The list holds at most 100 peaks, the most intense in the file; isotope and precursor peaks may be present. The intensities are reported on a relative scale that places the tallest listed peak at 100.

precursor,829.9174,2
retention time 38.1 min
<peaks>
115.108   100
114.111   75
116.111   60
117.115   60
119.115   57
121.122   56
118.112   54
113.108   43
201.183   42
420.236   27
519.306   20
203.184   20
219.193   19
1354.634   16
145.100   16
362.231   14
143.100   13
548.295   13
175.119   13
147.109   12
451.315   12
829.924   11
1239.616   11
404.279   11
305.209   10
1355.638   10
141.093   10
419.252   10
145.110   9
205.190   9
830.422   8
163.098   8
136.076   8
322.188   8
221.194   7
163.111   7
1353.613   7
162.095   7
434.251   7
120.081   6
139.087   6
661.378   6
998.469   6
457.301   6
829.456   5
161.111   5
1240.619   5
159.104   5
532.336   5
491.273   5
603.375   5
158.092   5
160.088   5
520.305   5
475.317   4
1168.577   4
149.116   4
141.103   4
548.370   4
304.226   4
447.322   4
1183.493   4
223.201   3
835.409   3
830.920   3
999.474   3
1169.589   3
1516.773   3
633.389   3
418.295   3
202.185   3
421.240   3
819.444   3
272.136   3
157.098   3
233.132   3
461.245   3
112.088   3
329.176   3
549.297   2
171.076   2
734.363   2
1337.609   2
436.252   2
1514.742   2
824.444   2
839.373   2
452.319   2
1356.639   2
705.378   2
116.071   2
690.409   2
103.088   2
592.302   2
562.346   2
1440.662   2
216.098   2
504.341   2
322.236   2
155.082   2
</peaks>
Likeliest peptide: (itraq8)-DAGIYTC(cam)IATNR, probability 90%
PTMs: an iTRAQ 8-plex tag on the N-terminus and carbamidomethylation on C7; Chemical formula: C63[13C]7H115N20[15N]O23S; Monoisotopic mass: 1657.8401 Da; Precursor error: -11.9 ppm; Protein: Palladin (PALLD, Q8WX93); Position in protein: 1202-1213; Species: Homo sapiens; Measured neutral mass: 1657.820 Da
Fragment ions: immonium R-NH3 = 112.088; reporter ion = 113.108; reporter ion = 114.111; reporter ion = 115.108; reporter ion = 116.111; reporter ion = 117.115; reporter ion = 118.112; reporter ion = 119.115; reporter ion = 121.122; immonium Y = 136.076; y1-NH3 = 158.092; y1 = 175.119; y2-NH3 = 272.136; b1 = 420.236; b1 13C = 421.240; y4 = 461.245; b2 = 491.273; b3 = 548.295; b3 13C = 549.297; a4 = 633.389; b4 = 661.378; y6 = 734.363; b5 = 824.444; precursor^2 = 829.924; precursor^2 13C = 830.422; precursor^2 13C2 = 830.920; y7 = 835.409; y8 = 998.469; y8 13C = 999.474; y10 = 1168.577; y10 13C = 1169.589; y11 = 1239.616; y11 13C = 1240.619

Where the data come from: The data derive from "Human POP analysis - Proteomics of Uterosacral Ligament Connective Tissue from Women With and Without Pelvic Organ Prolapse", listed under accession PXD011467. The origin of the sample is Homo sapiens. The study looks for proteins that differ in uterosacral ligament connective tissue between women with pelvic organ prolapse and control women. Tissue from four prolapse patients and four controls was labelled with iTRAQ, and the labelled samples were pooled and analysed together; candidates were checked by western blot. Experimental condition: material: uterosacral ligament connective tissue. Protease: trypsin. The measurements were made on Q Exactive.